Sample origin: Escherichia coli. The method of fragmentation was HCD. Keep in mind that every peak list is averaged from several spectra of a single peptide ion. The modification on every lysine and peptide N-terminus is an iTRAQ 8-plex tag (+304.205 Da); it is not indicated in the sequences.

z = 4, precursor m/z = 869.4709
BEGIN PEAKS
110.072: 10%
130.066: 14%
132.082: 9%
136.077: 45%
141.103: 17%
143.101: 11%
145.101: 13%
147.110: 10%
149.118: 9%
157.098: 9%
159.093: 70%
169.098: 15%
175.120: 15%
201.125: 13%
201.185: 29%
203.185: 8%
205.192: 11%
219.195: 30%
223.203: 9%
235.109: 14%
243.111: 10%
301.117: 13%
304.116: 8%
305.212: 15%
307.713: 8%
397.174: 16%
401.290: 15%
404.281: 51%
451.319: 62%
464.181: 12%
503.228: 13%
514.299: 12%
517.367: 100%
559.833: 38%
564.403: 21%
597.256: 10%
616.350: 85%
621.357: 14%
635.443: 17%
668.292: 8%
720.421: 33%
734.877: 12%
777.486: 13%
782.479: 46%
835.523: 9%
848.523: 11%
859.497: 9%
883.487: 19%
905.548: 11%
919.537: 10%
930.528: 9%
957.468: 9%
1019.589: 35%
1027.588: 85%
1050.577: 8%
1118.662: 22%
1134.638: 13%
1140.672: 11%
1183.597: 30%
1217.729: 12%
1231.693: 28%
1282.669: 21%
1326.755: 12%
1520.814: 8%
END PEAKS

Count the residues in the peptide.
The peptide has 28 residues.

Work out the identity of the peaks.
y1 451.319, y2 564.403, y3 635.443, y5 835.523, y8 1134.638, y9 1231.693, y9^2 616.350, b1 404.281, b2 517.367, b4 777.486, b5 848.523, b6 905.548, b7 1019.589, b8 1118.662, b9 1217.729, int(AGN) 243.111, int(TSD) 304.116, int(PPSD) 397.174, int(PYAGN) 503.228, int(PPSDAE) 597.256, immonium Y 136.077, intact tag 305.212

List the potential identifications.
VIPYAGNVVTSDIAYAFGTPPSDAEAIK
Estimated probability: 99%

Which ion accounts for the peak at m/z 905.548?
m/z 905.548 is b6: the first 6 residues (VIPYAG), charge 1+.